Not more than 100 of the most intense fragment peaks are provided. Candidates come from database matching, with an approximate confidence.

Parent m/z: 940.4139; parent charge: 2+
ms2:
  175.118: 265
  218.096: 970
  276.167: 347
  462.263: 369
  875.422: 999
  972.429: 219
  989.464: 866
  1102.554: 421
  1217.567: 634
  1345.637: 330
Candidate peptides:
1. SQGDM[Oxidation]QDLNGNNQSVTR (firm)
PTMs: oxidation on M5
Chemical formula: C71H118N26O32S
Bonds covered: 8 of 16
Species: Homo sapiens
Neutral mass: 1878.813 Da
Explained peaks:
175.118 → y1
276.167 → y2
462.263 → y4
875.422 → y8
972.429 → y9-NH3
989.464 → y9
1102.554 → y10
1217.567 → y11
1345.637 → y12

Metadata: The sample derives from Homo sapiens. Sample conditions: material: cells; extract: streptavidin pull-down of biotinylated proteins. Peptides were generated by digestion with trypsin. Run on Q Exactive HF. The software merged each recognised isotope cluster into one peak at charge 1.